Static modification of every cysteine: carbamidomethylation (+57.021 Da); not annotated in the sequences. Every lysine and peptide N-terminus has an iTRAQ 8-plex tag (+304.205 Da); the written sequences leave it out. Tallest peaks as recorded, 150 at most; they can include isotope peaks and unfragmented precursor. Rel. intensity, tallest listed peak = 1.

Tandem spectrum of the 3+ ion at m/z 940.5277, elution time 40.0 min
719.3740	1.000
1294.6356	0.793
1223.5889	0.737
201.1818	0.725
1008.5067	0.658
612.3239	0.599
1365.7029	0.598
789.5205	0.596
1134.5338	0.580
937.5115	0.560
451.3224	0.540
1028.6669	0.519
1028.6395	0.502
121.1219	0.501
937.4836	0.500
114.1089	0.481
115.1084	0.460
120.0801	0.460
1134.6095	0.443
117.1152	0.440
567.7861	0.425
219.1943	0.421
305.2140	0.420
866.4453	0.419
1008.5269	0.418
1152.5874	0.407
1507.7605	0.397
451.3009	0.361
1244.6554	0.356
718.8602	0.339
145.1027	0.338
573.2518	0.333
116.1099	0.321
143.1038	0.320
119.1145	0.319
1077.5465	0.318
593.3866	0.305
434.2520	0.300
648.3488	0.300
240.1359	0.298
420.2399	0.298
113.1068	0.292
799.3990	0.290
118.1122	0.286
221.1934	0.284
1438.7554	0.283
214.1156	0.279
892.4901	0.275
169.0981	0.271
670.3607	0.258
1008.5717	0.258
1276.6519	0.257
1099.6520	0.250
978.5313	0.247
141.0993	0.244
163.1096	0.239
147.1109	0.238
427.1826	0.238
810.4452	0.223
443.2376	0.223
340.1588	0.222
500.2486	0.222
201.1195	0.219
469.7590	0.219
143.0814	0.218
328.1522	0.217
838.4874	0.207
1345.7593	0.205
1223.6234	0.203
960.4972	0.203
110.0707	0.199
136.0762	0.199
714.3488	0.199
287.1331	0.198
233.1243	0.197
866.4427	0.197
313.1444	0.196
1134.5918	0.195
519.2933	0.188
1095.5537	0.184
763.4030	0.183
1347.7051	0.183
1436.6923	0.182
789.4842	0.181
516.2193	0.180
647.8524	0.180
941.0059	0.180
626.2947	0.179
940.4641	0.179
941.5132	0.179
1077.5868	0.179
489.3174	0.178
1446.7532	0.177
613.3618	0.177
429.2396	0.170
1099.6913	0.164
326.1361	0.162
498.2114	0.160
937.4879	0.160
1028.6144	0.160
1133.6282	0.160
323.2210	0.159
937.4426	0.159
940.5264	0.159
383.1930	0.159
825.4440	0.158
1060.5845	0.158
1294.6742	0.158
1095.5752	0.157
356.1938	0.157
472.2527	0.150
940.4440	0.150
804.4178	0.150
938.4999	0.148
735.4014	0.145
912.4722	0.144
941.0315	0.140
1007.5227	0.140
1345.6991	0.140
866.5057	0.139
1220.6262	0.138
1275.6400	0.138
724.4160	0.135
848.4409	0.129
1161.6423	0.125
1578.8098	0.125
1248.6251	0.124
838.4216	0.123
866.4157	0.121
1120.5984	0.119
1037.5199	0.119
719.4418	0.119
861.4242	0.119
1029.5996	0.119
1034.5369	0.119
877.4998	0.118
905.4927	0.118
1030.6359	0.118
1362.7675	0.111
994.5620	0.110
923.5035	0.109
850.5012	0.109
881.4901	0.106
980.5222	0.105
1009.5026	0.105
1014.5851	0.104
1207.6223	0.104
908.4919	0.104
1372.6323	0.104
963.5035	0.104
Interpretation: DVEAFAASGAAAAAAAAAPAAPVAAK, 0.99
Share of listed intensity explained: 32% | Backbone bonds with an ion: 18 of 25 | Source protein: Dihydrolipoamide acetyltransferase component of pyruvate dehydrogenase complex (Ahy_B09g099147, A0A444XTX5) | Species: Arachis hypogaea | Precursor neutral mass: 2818.561 Da | Stretches of unproven order: V2-E3, P19-A21, P22-V23
Peak assignments: reporter ion (113.1068) | reporter ion (114.1089) | reporter ion (115.1084) | reporter ion (116.1099) | reporter ion (117.1152) | reporter ion (118.1122) | reporter ion (119.1145) | reporter ion (121.1219) | internal AAP (240.1359) | internal AASG (287.1331) | intact tag (305.2140) | b1 (420.2399) | y1 (451.3224) | y3 (593.3866) | b3 (648.3488) | b4 (719.3740) | y5 (789.5205) | b5-H2O (848.4409) | b5 (866.4453) | b6 (937.4879) | prec(3+) (940.5264) | b7 (1008.5269) | y8 (1028.6395) | b8-H2O (1077.5465) | y23-H2O(2+) (1077.5868) | b8 (1095.5537) | y9 (1099.6913) | b9-H2O (1134.5918) | b9 (1152.5874) | b10 (1223.6234) | b11-H2O (1276.6519) | b11 (1294.6742) | b12-H2O (1347.7051) | b12 (1365.7029) | b14 (1507.7605) | b15 (1578.8098)

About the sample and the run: Taxonomy: Arachis hypogaea. The sample: run type: fraction series; material: shell; extract: high-pH reversed-phase peptide fraction; itraq channels: mixed treatment conditions. The proteins underwent trypsin digestion. Mass spectrometer used: TripleTOF 5600.